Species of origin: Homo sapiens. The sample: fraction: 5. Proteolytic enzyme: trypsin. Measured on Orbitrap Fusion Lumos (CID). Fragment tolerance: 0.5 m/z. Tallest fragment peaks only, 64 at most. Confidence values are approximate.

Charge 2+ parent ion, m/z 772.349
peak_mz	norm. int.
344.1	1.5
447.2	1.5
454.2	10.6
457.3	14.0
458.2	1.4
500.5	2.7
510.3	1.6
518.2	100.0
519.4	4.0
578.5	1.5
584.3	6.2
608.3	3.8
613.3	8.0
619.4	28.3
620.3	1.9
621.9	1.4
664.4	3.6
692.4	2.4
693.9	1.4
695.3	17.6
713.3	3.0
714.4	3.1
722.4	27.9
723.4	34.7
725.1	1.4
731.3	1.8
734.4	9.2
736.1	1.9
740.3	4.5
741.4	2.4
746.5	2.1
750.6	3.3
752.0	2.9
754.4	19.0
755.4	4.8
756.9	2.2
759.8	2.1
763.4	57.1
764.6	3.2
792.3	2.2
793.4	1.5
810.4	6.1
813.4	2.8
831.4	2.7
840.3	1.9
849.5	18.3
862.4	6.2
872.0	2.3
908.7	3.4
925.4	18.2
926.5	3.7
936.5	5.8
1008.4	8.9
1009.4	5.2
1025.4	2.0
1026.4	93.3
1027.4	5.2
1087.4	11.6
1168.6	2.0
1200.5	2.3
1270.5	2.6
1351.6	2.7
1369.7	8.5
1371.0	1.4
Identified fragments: {"518.2": "y4", "619.4": "y5", "734.4": "y6", "849.5": "y7", "936.5": "y8", "1087.4": "y9", "1200.5": "y10", "457.3": "b2", "608.3": "b3", "695.3": "b4", "810.4": "b5", "925.4": "b6", "1026.4": "b7", "1270.5": "b9", "1369.7": "b10", "831.4": "y7-H2O", "792.3": "b5-H2O", "1008.4": "b7-H2O", "1351.6": "b10-H2O", "763.4": "precursor-H2O 2+", "458.2": "b2 isotope", "519.4": "y4 isotope", "620.3": "y5 isotope", "926.5": "b6 isotope", "1027.4": "b7 isotope"}
Likeliest peptide: [+229.1629]-NLC[+47.9847]SDDTPM[+15.9949]VR (fairly high, 90%)
Elemental formula: C57[13C]4H103N16[15N]O25S2
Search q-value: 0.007
From protein: Serine/threonine-protein phosphatase 2A 65 kDa regulatory subunit A alpha isoform (PPP2R1A, P30153)
Location: 172-182
Residues whose order the peaks leave open: P8-M9